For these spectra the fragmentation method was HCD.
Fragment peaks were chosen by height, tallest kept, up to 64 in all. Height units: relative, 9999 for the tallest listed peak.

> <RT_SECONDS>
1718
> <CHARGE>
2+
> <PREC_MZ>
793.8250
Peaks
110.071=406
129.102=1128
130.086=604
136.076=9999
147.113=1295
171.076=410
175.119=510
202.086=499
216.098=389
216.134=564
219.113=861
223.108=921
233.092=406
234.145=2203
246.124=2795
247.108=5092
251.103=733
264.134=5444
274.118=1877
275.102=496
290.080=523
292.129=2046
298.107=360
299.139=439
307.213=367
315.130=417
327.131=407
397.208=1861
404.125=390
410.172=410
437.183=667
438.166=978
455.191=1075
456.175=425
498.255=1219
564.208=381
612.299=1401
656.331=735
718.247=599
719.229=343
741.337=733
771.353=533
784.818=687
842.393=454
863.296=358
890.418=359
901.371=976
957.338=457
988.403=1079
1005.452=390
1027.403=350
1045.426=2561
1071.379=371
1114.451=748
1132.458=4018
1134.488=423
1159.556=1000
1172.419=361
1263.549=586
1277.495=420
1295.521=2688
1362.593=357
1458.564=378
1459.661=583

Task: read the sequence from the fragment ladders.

For the precursor at m/z 793.8250 in charge state 2+, the neutral mass is 1585.635 Da.

y series, read from the C-terminus, beginning at water plus a proton (19.018):
y1 147.113: +128.095 = K
y2 234.145: +87.032 = S
y3 397.208: +163.063 = Y
y4 498.255: +101.047 = T
y5 612.299: +114.044 = N
y6 741.337: +129.038 = E
y7 901.371: +160.034 = C(+57.02)
y8 988.403: +87.032 = S
y9 1045.426: +57.023 = G
y10 1132.458: +87.032 = S
y11 1295.521: +163.063 = Y
From: last y ion; to: whole peptide (MH+); difference: 291.12 = a gap that could be Q + Y

Reading from the N-terminal end, the b series starts at a proton (1.007):
b2 292.129: +291.122 = a gap that could be Q + Y
b3 455.191: +163.062 = Y

What the steps support is [291.122]YSGSC[Carbamidomethyl]ENTYSK; they leave the rest open.

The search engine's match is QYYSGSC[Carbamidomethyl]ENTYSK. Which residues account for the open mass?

- QY: calculated 291.122, observed 291.122
Whole peptide: calculated 1585.635 Da, measured 1585.635.

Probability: 0.99
Annotation: y1 = 147.113; y2 = 234.145; y3 = 397.208; y4 = 498.255; y5 = 612.299; y6 = 741.337; y7 = 901.371; y8 = 988.403; y9 = 1045.426; y10 = 1132.458; y11 = 1295.521; b2 = 292.129; b3 = 455.191; y1-H2O = 129.102; y1-NH3 = 130.086; y2-H2O = 216.134; y10-H2O = 1114.451; b2-H2O = 274.118; b2-NH3 = 275.102; b3-H2O = 437.183; b3-NH3 = 438.166; b8-H2O = 957.338; b9-H2O = 1071.379; a2 = 264.134; prec-H2O²⁺ = 784.818; int(NT) = 216.098; int(YS-CO) = 223.108; int(YS-H2O) = 233.092; int(YS) = 251.103; int(C[Carbamidomethyl]E) = 290.080; int(C[Carbamidomethyl]EN) = 404.125; immonium Y = 136.076